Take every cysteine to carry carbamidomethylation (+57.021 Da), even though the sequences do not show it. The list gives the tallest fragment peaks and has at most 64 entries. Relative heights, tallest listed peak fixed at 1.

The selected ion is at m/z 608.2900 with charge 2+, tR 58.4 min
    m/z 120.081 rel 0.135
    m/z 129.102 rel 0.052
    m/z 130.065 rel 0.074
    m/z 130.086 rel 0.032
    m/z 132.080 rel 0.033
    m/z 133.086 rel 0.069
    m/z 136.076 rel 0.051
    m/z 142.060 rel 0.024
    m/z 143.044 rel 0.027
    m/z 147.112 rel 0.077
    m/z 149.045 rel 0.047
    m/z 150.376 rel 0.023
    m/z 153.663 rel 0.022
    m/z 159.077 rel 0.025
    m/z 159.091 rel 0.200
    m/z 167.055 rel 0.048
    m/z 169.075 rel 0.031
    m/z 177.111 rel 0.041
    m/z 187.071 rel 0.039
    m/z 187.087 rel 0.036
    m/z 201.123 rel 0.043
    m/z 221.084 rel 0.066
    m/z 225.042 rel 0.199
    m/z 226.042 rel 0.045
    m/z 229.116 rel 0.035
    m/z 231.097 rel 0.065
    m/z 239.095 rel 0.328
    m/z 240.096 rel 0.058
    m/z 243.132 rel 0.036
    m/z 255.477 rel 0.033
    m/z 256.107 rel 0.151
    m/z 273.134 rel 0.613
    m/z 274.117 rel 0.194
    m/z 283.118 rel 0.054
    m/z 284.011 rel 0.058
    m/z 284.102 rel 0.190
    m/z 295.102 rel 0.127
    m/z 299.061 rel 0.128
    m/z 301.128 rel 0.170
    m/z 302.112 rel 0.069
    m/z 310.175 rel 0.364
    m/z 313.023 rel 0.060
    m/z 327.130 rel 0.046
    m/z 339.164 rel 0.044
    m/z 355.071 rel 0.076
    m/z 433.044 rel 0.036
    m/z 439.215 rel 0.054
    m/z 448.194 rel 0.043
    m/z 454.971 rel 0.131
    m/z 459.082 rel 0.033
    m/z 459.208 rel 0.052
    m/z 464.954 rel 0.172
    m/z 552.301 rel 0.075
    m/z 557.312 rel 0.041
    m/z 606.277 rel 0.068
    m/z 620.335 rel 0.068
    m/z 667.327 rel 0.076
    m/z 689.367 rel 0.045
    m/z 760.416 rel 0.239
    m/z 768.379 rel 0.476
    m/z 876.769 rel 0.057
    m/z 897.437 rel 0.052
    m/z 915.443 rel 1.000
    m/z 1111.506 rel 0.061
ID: NWFTDLEYK (probable)
Precursor error: +3.8 ppm; Share of listed intensity explained: 55%; Protein match: Zinc finger protein 546 (ZNF546, Q86UE3); Protein positions: 128-136; Observed mass: 1214.565 Da; Order not fixed by the main ion series: N1-W2
What each peak is: {"y7": 915.44, "a2": 273.13, "y6": 768.38, "y2": 310.18, "immonium W": 159.09, "b2-NH3": 284.10, "b2": 301.13, "immonium F": 120.08, "y1": 147.11, "y5": 667.33, "y4": 552.30, "b2-H2O": 283.12, "y3": 439.22, "int(TDLE)": 459.21, "y7-H2O": 897.44, "y1-H2O": 129.10, "immonium Y": 136.08, "b3": 448.19, "int(DL-CO)": 201.12, "int(LE)": 243.13, "int(DL)": 229.12, "y1-NH3": 130.09}

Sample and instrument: Organism of origin: Homo sapiens. Digestion of the proteins employed trypsin. For these spectra the fragmentation method was HCD.